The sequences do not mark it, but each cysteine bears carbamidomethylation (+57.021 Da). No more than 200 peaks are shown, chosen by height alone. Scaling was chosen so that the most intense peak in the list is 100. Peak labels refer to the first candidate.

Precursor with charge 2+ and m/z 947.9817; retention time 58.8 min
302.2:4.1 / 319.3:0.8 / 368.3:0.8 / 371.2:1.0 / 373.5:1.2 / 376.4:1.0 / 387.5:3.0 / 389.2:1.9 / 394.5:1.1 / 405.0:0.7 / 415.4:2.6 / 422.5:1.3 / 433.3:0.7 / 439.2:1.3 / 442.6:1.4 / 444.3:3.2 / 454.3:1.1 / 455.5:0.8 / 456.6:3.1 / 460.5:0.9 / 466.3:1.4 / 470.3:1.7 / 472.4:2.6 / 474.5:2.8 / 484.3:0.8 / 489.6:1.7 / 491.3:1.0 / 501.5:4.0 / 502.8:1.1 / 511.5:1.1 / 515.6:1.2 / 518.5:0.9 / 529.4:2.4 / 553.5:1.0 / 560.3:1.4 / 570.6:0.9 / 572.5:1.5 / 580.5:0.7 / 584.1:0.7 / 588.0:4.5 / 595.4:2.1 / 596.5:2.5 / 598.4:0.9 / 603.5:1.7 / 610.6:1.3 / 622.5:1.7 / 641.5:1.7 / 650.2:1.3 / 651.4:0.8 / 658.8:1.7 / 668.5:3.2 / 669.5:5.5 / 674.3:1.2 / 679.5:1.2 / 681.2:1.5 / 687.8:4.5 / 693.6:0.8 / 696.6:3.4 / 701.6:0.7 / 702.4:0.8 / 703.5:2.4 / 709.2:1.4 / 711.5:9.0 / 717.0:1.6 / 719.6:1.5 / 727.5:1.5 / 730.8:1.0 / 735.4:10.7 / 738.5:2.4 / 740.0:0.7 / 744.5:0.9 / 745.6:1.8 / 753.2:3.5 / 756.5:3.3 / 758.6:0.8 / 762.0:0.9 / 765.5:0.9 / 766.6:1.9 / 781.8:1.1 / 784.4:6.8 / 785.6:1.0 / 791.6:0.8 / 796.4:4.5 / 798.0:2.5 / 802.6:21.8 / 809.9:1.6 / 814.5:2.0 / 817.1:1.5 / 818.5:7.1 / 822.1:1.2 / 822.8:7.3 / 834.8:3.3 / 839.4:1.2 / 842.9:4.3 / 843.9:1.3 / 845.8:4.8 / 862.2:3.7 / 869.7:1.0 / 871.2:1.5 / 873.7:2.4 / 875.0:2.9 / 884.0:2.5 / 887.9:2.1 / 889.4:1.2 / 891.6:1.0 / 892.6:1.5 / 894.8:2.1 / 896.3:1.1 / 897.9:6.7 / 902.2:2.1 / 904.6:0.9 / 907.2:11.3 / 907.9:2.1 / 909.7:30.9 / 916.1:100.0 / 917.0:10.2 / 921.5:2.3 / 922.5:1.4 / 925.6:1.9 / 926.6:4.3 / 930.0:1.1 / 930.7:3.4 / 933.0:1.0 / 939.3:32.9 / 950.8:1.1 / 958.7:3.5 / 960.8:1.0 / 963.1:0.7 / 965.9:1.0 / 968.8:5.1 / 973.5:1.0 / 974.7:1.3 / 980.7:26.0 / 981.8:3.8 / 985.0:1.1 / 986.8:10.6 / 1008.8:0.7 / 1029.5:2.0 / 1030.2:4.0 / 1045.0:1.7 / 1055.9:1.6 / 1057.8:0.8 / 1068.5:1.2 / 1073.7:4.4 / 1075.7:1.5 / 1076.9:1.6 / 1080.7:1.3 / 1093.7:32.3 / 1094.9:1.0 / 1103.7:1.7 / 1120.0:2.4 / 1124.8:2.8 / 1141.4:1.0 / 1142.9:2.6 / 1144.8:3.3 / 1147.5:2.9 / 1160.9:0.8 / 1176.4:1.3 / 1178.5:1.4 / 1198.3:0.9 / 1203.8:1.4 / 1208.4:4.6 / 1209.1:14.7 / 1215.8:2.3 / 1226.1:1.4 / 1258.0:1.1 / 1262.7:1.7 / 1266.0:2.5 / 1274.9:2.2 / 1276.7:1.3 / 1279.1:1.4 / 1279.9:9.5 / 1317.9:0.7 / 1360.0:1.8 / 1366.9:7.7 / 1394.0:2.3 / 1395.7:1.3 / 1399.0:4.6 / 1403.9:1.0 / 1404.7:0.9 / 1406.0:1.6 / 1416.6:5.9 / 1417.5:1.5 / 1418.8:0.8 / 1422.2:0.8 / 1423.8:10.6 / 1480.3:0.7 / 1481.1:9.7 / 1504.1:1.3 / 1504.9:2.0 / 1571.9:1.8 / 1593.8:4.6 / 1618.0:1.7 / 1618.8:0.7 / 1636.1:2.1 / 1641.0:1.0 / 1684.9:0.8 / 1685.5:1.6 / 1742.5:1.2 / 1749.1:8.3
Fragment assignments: y4 474.5 | y6 735.4 | y7 822.8 | y8 909.7 | y9 980.7 | y10 1093.7 | y11 1209.1 | y12 1279.9 | y13 1366.9 | y14 1423.8 | y15 1481.1 | b3 302.2 | b4 415.4 | b5 472.4 | b6 529.4 | b9 802.6 | b11 986.8 | b12 1073.7 | b14 1274.9 | b17 1636.1 | b18 1749.1 | y4-18 456.6 | b8-18 669.5 | b9-18 784.4 | b11-18 968.8 | b13-18 1142.9 | b16-18 1504.9 | a4 387.5 | a6 501.5 | a11 958.7 | p-18^2+ 939.3 | b9-18 M+1 785.6 | y9 M+1 981.8
Plausible peptides:
* PGFLGGSADLASSNM[Oxidation]TLLK (0.99)
Formula: C82H135N21O28S | Calculated monoisotopic mass: 1893.9506 Da | Matched intensity: 42% | Bond coverage: 15 of 18 | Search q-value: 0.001 | Peptide ends: one end was not made by the enzyme

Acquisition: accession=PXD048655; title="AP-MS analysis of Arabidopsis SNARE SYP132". The origin of the sample is Arabidopsis thaliana. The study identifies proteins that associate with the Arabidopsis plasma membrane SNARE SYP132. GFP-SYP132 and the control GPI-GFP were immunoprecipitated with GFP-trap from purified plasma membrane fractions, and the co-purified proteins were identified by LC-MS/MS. Experimental condition: material: plasma membrane fraction, GFP-trap co-immunoprecipitate. Protein digestion was performed with trypsin. Instrument: LTQ Orbitrap Elite; fragmentation: CID. Fragment masses are of low resolution, good to about 0.5 m/z.